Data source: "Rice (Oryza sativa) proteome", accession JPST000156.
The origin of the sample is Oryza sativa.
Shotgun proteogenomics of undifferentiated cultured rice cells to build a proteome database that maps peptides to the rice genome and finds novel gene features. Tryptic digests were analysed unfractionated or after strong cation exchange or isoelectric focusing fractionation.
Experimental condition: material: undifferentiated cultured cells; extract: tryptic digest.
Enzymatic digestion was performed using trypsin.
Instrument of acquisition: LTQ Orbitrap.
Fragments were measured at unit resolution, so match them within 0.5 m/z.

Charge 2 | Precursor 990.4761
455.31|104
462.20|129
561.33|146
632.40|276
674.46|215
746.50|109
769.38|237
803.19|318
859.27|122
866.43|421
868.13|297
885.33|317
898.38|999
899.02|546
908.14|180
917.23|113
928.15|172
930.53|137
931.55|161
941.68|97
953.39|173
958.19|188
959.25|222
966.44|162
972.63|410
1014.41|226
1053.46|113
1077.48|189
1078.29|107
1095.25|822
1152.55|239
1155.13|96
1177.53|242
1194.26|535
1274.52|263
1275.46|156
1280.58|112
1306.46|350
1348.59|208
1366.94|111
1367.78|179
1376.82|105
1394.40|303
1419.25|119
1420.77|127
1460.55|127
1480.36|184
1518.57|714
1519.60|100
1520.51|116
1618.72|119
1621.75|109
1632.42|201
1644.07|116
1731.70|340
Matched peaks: {"462.20": "y4", "561.33": "y5", "674.46": "y6", "803.19": "y7", "966.44": "y8", "1095.25": "y9", "1194.26": "y10", "1394.40": "y12", "1621.75": "y14", "885.33": "b8", "1014.41": "b9", "1177.53": "b10", "1306.46": "b11", "1518.57": "b13", "1731.70": "b15", "769.38": "b7-NH3", "868.13": "b8-NH3", "1519.60": "b13 isotope"}
ID: EDNNLSLVEYELVNVTE
Probability correct: 0.99
Mods: none | Elemental formula: C85H134N20O34 | Theoretical neutral mass: 1978.9371 Da | Precursor error: +0.3 ppm | Bonds covered: 10 of 16 | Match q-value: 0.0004 | Residues the ladder does not order: E1-N3, N4-L5, S6-L7, N14-V15, T16-E17